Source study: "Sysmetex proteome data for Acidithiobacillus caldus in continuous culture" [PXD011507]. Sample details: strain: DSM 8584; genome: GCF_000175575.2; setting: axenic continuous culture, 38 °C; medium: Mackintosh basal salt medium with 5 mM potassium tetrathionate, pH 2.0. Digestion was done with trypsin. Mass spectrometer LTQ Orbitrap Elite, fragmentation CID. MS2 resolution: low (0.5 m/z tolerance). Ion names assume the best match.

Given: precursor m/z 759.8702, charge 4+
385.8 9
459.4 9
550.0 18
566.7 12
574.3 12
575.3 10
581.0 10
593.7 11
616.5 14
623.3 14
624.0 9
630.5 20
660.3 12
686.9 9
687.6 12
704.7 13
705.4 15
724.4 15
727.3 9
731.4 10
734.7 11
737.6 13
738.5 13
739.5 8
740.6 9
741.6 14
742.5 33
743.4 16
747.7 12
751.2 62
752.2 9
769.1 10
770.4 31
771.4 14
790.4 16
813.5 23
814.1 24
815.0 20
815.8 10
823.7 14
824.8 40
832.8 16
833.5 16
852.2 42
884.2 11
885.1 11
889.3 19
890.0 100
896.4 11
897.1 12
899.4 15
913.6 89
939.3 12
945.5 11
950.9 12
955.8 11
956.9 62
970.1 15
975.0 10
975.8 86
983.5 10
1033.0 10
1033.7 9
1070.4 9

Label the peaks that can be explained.
459.4 -> y3, 574.3 -> y4, 630.5 -> b11²⁺, 686.9 -> b12²⁺, 751.2 -> b13²⁺, 769.1 -> y12²⁺, 770.4 -> y6, 771.4 -> y6 isotope, 832.8 -> y13²⁺, 852.2 -> y20³⁺, 896.4 -> b15²⁺, 899.4 -> y7 or b8, 913.6 -> y22³⁺, 970.1 -> b16²⁺

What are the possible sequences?
LGEALDYHNFVLQQYFAQEPVDFHR
Match probability: 90%

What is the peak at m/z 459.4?
Peak at m/z 459.4, assigned y3: the last 3 residues (FHR), charge 1+.

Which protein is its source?
Adenylosuccinate synthetase (purA, A0A1E7YJI7), residues 162 to 186.

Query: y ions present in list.
y3, y4, y6, y12, y13, y20 and y22.